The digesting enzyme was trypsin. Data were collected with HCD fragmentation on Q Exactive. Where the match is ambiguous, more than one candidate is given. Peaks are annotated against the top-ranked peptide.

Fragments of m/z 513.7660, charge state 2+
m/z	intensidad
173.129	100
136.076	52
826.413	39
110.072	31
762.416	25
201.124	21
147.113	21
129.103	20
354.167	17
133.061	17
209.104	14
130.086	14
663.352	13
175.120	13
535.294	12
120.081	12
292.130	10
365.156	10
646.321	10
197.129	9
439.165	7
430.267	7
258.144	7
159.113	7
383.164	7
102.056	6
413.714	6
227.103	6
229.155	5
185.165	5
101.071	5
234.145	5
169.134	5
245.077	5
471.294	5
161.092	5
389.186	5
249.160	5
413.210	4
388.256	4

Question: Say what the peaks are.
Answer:
101.071 Q immonium
129.103 y(1)-H2O
130.086 y(1)-NH3
136.076 Y immonium
147.113 y(1)
173.129 a(2)
201.124 b(2)
258.144 y(2)-NH3
292.130 internal-YQ
388.256 y(3)
389.186 internal-QM[Oxidation]I
413.714 y(6)(2+)
439.165 internal-YQM[Oxidation]
471.294 y(4)-CH4SO
535.294 y(4)
646.321 y(5)-NH3
663.352 y(5)
762.416 y(6)-CH4SO
826.413 y(6)

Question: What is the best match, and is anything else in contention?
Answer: SLYQM[Oxidation]IQK, secure, 98%

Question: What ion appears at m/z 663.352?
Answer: mz=663.352; ion=y(5); description=the last 5 residues (QMIQK), charge 1+

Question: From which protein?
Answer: Annexin A5 (ANXA5, P17153, Gallus gallus), residues 295 to 302.